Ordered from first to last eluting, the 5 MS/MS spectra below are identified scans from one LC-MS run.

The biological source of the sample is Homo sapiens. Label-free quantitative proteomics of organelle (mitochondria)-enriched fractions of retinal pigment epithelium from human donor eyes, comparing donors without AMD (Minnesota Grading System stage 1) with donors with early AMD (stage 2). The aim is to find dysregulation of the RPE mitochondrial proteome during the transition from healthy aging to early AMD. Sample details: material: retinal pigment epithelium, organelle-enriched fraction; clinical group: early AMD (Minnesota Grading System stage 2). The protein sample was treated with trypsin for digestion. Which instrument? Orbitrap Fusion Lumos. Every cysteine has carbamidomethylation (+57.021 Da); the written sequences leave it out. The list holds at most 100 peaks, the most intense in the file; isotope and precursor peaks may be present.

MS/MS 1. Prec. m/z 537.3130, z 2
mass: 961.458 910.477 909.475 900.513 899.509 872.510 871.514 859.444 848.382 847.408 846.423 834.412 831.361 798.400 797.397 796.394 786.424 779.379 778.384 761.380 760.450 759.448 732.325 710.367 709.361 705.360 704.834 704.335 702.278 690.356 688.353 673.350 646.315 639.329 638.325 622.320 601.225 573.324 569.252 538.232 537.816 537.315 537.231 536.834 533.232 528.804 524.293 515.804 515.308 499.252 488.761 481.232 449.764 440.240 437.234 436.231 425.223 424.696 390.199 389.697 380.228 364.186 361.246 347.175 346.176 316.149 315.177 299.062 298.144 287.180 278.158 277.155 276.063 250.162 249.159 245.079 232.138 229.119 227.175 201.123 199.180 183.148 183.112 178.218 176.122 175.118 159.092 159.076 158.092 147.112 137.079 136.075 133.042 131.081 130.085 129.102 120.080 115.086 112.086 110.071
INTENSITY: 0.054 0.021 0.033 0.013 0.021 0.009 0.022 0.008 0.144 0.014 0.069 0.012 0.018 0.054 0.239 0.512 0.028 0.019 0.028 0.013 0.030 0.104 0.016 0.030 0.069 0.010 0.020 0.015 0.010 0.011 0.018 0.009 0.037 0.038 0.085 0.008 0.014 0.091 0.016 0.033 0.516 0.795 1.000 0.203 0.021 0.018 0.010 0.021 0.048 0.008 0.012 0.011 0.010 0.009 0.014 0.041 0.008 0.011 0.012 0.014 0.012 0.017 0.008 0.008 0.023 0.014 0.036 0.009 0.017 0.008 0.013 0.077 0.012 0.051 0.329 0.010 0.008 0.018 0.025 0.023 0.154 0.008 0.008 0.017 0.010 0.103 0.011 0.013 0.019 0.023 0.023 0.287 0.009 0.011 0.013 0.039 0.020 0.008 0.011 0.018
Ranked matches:
- TGRPFGGLIR [0.90]
Explained intensity: 29%
Annotation:
112.086: Imm-R-NH3
120.080: Imm-F
131.081: a2
158.092: y1-NH3
159.076: b2
175.118: y1
176.122: y1 isotope
287.180: a3
315.177: b3
380.228: y7²⁺
449.764: y8-NH3²⁺
528.804: precursor-NH3²⁺
537.315: precursor²⁺
537.816: precursor²⁺ isotope
759.448: y7
760.450: y7 isotope
786.424: b8
871.514: a9
872.510: a9 isotope
899.509: b9
900.513: b9 isotope
Probable co-eluting peptide: YLSATTGFGR (2+, m/z 536.77): y2 232.138, b2 277.155, b3 364.186, y4 436.231, y6 638.325, y7 709.361, y8 796.394, y9 909.475

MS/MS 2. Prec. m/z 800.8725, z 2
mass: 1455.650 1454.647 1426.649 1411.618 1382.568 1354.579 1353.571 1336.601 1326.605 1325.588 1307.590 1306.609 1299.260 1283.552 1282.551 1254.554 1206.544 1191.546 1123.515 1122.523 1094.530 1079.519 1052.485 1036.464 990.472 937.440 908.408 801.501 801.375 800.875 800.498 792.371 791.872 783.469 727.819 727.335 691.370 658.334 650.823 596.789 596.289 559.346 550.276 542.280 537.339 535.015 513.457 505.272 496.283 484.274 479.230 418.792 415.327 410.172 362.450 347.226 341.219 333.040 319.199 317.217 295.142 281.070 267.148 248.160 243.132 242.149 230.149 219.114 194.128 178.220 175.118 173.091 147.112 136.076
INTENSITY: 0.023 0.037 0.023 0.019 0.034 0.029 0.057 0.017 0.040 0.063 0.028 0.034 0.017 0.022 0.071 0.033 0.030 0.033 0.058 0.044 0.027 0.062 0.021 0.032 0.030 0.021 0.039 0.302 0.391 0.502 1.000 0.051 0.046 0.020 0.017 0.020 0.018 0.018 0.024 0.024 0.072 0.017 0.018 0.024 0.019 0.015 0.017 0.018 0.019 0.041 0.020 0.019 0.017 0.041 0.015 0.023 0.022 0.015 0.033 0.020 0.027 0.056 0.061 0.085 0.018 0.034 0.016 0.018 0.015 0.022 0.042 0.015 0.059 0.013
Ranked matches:
- FFDLERENACATK [0.99]
Explained intensity: 46%
Annotation:
147.112: y1
173.091: internal AT
230.149: y2-H2O
243.132: internal LE
248.160: y2
267.148: a2
295.142: b2
319.199: y3
410.172: b3
479.230: y4
550.276: y5
596.289: y10²⁺
596.789: y10²⁺ isotope
727.335: y12²⁺
727.819: b12²⁺
791.872: precursor-H2O²⁺
792.371: precursor-NH3²⁺
800.875: precursor²⁺
801.375: precursor²⁺ isotope
937.440: b7
1094.530: a9
1122.523: b9
1254.554: a10
1282.551: b10
1283.552: b10 isotope
1306.609: y11
1325.588: a11
1353.571: b11
1354.579: b11 isotope
1426.649: a12
1454.647: b12
1455.650: b12 isotope

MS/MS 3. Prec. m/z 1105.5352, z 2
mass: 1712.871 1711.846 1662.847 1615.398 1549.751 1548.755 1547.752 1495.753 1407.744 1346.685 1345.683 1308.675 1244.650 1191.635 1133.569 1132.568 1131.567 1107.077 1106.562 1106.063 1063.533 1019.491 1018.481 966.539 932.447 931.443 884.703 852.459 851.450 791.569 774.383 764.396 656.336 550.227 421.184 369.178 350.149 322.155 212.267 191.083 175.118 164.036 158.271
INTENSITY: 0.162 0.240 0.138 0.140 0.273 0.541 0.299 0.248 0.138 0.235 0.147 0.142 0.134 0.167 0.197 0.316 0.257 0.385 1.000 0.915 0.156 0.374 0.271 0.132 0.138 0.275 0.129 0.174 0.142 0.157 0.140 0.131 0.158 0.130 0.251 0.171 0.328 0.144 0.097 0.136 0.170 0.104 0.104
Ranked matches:
- YWAEISDTIISGTFHQWR [0.99]
Explained intensity: 42%
Annotation:
175.118: y1
322.155: a2
350.149: b2
421.184: b3
550.227: b4
774.383: y13²⁺
931.443: y7
932.447: y7 isotope
1018.481: y8
1131.567: y9
1132.568: y9 isotope
1133.569: y9 2nd isotope
1244.650: y10
1345.683: y11
1346.685: y11 isotope
1547.752: y13
1548.755: y13 isotope
1549.751: y13 2nd isotope

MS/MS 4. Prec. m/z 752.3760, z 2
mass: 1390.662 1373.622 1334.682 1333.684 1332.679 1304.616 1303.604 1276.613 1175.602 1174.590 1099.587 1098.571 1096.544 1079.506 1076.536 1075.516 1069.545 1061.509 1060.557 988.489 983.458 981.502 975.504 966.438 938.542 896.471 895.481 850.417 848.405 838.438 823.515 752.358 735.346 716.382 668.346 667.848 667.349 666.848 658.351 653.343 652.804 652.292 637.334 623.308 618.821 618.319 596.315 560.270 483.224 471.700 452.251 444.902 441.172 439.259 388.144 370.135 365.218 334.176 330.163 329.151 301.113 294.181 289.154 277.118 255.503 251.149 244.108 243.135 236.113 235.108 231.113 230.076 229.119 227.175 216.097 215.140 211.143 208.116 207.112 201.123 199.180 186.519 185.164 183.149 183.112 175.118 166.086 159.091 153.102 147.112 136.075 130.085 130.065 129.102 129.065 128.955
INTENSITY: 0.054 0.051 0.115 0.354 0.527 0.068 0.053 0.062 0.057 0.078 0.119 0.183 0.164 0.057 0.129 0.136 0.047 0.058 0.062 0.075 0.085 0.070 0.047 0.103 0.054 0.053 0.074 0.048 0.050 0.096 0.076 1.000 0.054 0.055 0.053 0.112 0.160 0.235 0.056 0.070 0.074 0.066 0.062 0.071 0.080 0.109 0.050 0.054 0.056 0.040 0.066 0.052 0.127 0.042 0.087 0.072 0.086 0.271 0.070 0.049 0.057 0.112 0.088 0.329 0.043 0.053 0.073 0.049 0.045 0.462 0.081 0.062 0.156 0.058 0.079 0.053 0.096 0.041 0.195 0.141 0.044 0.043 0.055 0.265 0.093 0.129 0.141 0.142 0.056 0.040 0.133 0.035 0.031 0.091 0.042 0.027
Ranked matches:
- LDTNGPFTHLIEF [0.99]
Explained intensity: 18%
Annotation:
166.086: y1
201.123: a2
229.119: b2
277.118: y2-H2O
330.163: b3
388.144: internal DTNG
483.224: b5-H2O
596.315: b11-H2O²⁺
658.351: y5
966.438: b9-NH3
983.458: b9
1060.557: y9
1079.506: b10-NH3
1096.544: b10
1174.590: y10
1175.602: y10 isotope
1373.622: y12-NH3
1390.662: y12

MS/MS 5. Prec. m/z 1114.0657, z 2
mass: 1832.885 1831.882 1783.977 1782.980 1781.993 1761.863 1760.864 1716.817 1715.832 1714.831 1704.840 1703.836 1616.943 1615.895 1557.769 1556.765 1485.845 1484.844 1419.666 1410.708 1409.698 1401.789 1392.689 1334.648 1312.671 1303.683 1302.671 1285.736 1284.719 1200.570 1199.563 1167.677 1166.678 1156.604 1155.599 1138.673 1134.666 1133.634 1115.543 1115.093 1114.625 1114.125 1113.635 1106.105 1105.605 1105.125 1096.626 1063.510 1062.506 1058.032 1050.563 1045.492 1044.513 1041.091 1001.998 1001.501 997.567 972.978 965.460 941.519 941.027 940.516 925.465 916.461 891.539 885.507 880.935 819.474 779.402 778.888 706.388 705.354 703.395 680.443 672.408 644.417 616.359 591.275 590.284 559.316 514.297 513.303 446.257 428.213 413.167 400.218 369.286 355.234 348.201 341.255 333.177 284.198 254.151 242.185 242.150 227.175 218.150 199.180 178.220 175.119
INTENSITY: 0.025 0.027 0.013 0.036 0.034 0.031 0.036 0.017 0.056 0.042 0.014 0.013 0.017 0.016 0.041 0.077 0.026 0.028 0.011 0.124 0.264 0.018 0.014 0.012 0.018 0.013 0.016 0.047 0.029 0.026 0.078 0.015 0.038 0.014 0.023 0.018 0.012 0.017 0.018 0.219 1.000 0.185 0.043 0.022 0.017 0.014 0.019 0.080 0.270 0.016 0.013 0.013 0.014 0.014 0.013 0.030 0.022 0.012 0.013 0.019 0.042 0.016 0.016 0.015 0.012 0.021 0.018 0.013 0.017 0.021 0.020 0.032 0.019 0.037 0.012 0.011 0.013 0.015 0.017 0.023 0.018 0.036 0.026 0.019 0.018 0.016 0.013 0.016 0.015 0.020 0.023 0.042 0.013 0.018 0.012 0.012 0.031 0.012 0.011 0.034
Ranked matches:
- IKVGDPAEDFGTFFSAVIDAK [0.90]
Explained intensity: 9%
Annotation:
218.150: y2
242.185: b2
333.177: y3
341.255: b3
446.257: y4
513.303: b5
616.359: y6
703.395: y7
925.465: b9
1155.599: y11
1156.604: y11 isotope
1302.671: y12
1303.683: y12 isotope
1714.831: y16
1715.832: y16 isotope
Probable co-eluting peptide: LLGLAGFFPLHPMMITNAER (2+, m/z 1114.59): y1 175.119, b2 227.175, b3 284.198, y5 590.284, b7 672.408, b8 819.474, y8 965.460, y9 1062.506, b11 1166.678, y10 1199.563, y12 1409.698, y13 1556.765, y14 1703.836, y15 1760.864